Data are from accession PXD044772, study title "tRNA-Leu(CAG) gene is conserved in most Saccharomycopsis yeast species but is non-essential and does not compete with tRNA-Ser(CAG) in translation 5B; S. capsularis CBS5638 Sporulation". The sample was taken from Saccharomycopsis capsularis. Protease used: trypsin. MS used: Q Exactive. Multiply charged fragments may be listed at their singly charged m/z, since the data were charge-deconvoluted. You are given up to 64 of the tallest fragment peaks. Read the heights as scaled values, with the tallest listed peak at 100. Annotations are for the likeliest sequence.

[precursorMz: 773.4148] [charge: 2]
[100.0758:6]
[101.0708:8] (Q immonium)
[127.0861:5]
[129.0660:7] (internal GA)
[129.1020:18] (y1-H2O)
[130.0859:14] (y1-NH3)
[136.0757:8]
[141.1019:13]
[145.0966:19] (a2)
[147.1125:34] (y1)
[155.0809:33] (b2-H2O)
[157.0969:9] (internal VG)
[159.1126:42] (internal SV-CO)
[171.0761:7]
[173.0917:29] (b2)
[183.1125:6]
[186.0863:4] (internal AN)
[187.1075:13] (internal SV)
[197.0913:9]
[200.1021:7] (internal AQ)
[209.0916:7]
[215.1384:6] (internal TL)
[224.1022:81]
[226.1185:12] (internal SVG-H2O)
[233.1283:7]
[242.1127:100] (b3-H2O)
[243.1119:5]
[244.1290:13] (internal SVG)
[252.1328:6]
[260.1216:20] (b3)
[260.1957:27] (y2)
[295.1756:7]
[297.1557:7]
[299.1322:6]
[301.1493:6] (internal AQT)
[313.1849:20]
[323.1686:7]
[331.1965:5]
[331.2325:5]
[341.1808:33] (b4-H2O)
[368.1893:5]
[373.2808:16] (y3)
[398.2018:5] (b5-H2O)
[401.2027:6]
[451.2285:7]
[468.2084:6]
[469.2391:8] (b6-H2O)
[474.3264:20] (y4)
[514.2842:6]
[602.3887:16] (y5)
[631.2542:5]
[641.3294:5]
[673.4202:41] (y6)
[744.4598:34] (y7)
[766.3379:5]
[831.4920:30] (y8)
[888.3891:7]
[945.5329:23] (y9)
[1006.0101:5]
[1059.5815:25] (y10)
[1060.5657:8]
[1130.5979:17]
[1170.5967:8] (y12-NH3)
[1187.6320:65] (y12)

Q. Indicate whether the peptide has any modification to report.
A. No, there is none to report.

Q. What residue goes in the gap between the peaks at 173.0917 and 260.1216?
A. A gap of 87.0299 fits serine (S), residue mass 87.0320.

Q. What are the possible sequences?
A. ATSVGANNSAAQTLLK [near certain, 99%]

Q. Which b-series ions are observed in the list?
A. b2 and b3.

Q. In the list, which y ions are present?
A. y1, y2, y3, y4, y5, y6, y7, y8, y9, y10 and y12.